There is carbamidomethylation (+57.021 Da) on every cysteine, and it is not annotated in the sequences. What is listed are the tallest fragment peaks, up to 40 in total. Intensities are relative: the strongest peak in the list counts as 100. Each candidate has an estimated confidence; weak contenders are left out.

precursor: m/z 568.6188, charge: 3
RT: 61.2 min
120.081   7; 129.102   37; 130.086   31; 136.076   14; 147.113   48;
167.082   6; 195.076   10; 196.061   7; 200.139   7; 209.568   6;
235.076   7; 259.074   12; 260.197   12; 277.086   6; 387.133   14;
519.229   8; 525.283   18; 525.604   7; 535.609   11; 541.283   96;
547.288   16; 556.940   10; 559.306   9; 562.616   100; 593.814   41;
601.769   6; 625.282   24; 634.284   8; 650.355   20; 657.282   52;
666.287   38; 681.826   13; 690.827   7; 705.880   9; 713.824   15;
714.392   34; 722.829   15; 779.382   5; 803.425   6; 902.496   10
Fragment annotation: {"147.113": "y1 +K", "260.197": "y2 +I", "525.283": "y8^2", "593.814": "y9^2 +H", "650.355": "y10^2 +L", "714.392": "y11^2 +Q", "525.604": "y12^3 +M(+15.99)", "277.086": "b2 +EM(+15.99)", "601.769": "b9^2", "666.287": "b10^2 +E", "722.829": "b11^2 +I", "129.102": "y1-18", "130.086": "y1-17", "259.074": "b2-18", "387.133": "b3-18", "519.229": "b8-18^2", "657.282": "b10-18^2", "713.824": "b11-18^2", "547.288": "precursor-64^3", "562.616": "precursor-18^3", "120.081": "imm. F"}
Candidates, best first:
1. EM(+15.99)QLHREDFEIIK - 99%
Modifications: oxidation on M2; Calculated mass: 1702.8349 Da; Error: -0.2 ppm; Intensity explained: 67%

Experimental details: The sample was taken from Homo sapiens. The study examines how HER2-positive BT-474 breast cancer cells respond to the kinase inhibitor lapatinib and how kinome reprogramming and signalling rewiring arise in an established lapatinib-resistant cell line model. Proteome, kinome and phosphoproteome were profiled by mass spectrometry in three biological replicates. Sample details: material: cultured breast cancer cells. The digest was prepared with trypsin. Fragmentation was carried out by HCD.